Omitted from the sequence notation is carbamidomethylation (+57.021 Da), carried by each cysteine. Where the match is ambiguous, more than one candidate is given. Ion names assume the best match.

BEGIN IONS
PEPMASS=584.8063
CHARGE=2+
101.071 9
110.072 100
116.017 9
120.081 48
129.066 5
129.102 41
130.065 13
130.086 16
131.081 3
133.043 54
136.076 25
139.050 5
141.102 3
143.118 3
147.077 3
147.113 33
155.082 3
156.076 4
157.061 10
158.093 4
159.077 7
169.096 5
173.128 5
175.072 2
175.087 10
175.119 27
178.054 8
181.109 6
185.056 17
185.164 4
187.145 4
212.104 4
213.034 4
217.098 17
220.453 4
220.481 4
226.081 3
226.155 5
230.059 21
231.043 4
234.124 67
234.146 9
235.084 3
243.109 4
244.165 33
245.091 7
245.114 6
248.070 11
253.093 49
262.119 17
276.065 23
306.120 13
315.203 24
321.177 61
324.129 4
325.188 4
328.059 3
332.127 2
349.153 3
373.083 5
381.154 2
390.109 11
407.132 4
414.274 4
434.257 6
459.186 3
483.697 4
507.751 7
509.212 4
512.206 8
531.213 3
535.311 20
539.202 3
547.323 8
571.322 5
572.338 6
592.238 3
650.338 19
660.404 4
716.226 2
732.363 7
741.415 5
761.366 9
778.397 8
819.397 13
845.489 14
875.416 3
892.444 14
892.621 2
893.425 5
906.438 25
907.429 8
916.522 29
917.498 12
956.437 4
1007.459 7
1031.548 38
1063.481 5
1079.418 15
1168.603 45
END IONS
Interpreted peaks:
175.119,y1+
547.323,y5+
660.404,y6+
845.489,y8+
916.522,y9+
1031.548,y10+
253.093,b2+
324.129,b3+
381.154,b4+
509.212,b5+
158.093,y1-NH3+
235.084,b2-H2O+
306.120,b3-H2O+
1168.603,prec+
101.071,Q immonium
110.072,H immonium
Putative peptide: HDAGQIASTLR
Match confidence: secure
Modified residues: none; Elemental formula: C48H81N17O17; Explained intensity: 27%; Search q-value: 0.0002

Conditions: Protease for the digest: trypsin. Spectra from Orbitrap Fusion. Fragment m/z values are singly charged equivalents where a charge could be assigned, and as recorded otherwise.